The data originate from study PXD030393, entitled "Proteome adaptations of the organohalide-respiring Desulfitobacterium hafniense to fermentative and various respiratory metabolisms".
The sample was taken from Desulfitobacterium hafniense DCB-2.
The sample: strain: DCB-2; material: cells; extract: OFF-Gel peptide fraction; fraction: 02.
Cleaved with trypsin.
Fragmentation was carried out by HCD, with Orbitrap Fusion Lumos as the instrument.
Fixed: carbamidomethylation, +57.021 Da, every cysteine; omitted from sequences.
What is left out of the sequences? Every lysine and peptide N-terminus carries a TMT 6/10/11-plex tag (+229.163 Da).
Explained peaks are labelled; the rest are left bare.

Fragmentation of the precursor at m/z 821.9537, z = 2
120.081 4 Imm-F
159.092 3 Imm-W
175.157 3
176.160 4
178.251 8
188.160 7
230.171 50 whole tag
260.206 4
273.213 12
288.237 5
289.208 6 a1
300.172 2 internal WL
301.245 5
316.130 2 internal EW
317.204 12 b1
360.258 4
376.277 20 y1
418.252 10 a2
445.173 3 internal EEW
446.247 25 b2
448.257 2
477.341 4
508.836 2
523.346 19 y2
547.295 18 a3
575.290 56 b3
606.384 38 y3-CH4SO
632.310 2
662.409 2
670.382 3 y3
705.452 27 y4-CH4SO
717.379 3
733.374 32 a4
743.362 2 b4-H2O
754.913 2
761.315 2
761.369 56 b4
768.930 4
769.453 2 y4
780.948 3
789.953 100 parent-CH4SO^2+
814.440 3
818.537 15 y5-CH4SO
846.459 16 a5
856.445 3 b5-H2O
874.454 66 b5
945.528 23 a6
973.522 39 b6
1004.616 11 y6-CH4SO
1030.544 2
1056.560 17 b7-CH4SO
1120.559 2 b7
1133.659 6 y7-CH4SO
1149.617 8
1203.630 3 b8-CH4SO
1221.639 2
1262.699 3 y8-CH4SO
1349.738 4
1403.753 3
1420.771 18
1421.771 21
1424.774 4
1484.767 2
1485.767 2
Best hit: SEEWLVM[Oxidation]FK
Estimated confidence: 99%
Chemical formula: C71[13C]8H121N13[15N]2O20S
Calculated mass: 1641.8842 Da
Bond coverage: 8 of 8
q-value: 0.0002
From protein: Phosphoribosylformylglycinamidine synthase (Dhaf_1471, B8FNZ8)
Position in protein: 319-327